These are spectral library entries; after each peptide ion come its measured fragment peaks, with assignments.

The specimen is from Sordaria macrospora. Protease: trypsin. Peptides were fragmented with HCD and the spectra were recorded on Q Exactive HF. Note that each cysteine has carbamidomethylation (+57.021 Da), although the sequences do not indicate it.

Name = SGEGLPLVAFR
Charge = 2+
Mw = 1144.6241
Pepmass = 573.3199
#ProductMz	int	Ion
84.045	0.04	imm. E-H2O
86.097	0.14	imm. L/I
100.750	0.02
102.056	0.06	imm. E
115.687	0.03
117.066	0.04	a2
119.785	0.03
120.082	0.06	imm. F
145.062	0.13	b2
175.120	0.06	y1
183.150	0.05	internal-LP-CO
187.072	0.16	internal-GE
211.145	0.11	internal-LP
213.123	0.05
213.296	0.03
244.094	0.04	internal-GEG
274.106	0.03	b3
305.096	0.09
310.214	0.05	internal-PLV
313.117	0.04	b4-H2O
325.684	0.03
331.125	0.06	b4
342.167	0.06
373.198	0.06
381.252	0.04	internal-GLPL
398.208	0.04
416.217	0.11
605.382	0.04	y5
640.389	0.04
702.432	1.00	y6
749.392	0.03
872.532	0.15	y8
ID confidence: 0.99

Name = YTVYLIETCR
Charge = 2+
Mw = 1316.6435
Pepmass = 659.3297
#ProductMz	int	Ion
91.055	0.09
110.072	0.14
120.081	0.70
129.103	0.20
136.076	1.00	imm. Y
147.113	0.08
155.082	0.07
157.097	0.08
159.113	0.06
173.056	0.17
173.129	0.17	internal-TV-CO
175.119	0.34	y1
185.092	0.17
185.164	0.07
192.102	0.32
201.124	0.19	internal-TV
213.159	0.06
215.140	0.08
222.413	0.08
222.434	0.08
226.118	0.18
230.081	0.08
233.166	0.37
235.145	0.09	internal-VY-CO
237.124	0.35	a2
244.167	0.16
247.108	0.75	b2-H2O
249.098	0.06
249.159	0.08	internal-YL-CO
261.159	0.22
263.138	0.15	internal-VY
265.118	0.30	b2
277.155	0.17	internal-YL
305.097	0.08
346.178	0.50	b3-H2O
364.188	0.07	b3
419.173	0.06	y3-NH3
436.197	0.25	y3
486.266	0.17
565.242	0.32	y4
585.334	0.06
631.327	0.06
650.293	0.07
678.327	0.79	y5
679.319	0.07
750.414	0.07
763.375	0.20
785.460	0.09
791.412	0.75	y6
872.497	0.07
883.440	0.06
906.484	0.19
910.447	0.07
954.474	0.85	y7
969.534	0.16
970.498	0.06
993.546	0.07
997.469	0.09
1053.536	0.32	y8
1056.564	0.10
1121.596	0.21
1154.583	0.09	y9
1346.666	0.16
1347.024	0.06
ID confidence: 0.99

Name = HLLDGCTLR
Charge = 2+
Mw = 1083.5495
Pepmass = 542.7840
#ProductMz	int	Ion
86.097	0.11	imm. L/I
94.629	0.06
110.072	1.00	imm. H
156.050	0.06
164.265	0.06
164.816	0.07
175.120	0.09	y1
178.134	0.11
201.017	0.06
223.156	0.67	a2
229.964	0.06
251.151	0.50	b2
305.083	0.13
346.226	0.10	b3-H2O
606.302	0.38	y5
721.330	0.09	y6
834.409	0.50	y7
835.402	0.07
947.491	0.12	y8
ID confidence: 0.99

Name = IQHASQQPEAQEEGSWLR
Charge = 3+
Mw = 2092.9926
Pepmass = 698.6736
#ProductMz	int	Ion
159.092	0.08	imm. W
175.120	0.34	y1
199.108	0.37	internal-PE-CO
200.103	0.12	internal-AQ
209.104	0.20	internal-HA
213.088	0.05
225.123	0.09	b2-NH3
227.103	0.82	internal-PE
241.083	0.06
242.152	0.06	b2
248.114	0.05
249.100	0.06
266.127	0.05	internal-QH
270.144	0.05
288.203	0.22	y2
298.140	0.31	internal-PEA
305.089	0.20
315.167	0.08
338.133	0.06
365.157	0.15
379.209	0.34	b3
406.184	0.07
422.250	0.05	a4
426.200	0.07	internal-QPEA
441.219	0.07
450.247	0.32	b4
474.282	0.15	y3
519.268	0.05	b5-H2O
534.245	0.05
537.278	0.06	b5
552.254	0.23
561.317	0.17	y4
618.338	0.80	y5
647.326	0.19	b6-H2O
665.339	0.27	b6
680.310	0.05
682.362	0.20
695.335	0.09
729.366	0.06	y6-H2O
747.380	0.69	y6
765.400	0.08	a7
766.374	0.17
775.386	0.05	b7-H2O
776.380	0.16
793.399	0.85	b7
793.562	0.07
858.403	0.08	y15 2+
876.422	0.70	y7
878.419	0.05
986.471	0.08	y8-H2O
987.455	0.27	y8-NH3
993.495	0.08
1004.482	0.53	y8
1019.494	0.10	b9
1040.474	0.06
1057.511	0.06	y9-H2O
1075.515	1.00	y9
1186.545	0.07	y10-H2O
1187.539	0.07	y10-NH3
1204.555	0.10	y10
1217.611	0.31
1218.613	0.44
1282.639	0.05
1301.619	0.38	y11
ID confidence: 0.99